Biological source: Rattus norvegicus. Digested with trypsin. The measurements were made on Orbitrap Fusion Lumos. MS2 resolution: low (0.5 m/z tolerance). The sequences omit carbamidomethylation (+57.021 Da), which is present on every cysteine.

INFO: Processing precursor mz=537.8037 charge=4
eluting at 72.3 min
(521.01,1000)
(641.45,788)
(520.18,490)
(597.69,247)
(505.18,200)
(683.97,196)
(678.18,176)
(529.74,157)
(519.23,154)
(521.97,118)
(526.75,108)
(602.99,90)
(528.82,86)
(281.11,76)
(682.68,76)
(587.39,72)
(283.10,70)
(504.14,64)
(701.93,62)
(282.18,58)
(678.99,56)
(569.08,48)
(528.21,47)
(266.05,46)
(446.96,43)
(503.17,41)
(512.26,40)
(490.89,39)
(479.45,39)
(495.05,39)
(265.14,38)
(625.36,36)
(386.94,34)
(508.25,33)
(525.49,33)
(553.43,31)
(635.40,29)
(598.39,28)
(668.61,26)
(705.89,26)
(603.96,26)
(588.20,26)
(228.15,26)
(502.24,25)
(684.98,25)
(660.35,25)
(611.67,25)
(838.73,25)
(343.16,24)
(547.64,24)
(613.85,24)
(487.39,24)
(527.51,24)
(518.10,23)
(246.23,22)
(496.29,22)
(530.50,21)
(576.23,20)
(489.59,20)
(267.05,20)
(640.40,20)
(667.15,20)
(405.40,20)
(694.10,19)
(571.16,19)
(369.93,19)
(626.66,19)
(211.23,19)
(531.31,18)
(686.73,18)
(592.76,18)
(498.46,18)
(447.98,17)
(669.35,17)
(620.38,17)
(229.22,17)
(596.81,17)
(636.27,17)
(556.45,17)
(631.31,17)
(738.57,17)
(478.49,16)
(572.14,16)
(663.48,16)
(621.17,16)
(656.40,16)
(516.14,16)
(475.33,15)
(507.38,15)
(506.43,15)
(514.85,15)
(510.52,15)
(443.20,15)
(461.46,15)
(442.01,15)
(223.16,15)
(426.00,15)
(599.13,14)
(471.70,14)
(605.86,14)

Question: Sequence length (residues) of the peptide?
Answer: A total of 18 residues.

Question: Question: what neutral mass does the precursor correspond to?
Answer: Neutral mass: 2147.186 Da; formula: (m/z − 1.00728) × 4.

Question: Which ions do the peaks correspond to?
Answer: y2 at 246.23, y4 at 512.26, y5 at 625.36, y13(3+) at 526.75, y15(3+) at 602.99, y17(3+) at 683.97, b3 at 343.16, b11(2+) at 641.45, b9-18(2+) at 519.23, y13-18(3+) or y13-17(3+) at 521.01

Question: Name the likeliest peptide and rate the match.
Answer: VQDVENKELLLEILHEVK (0.99)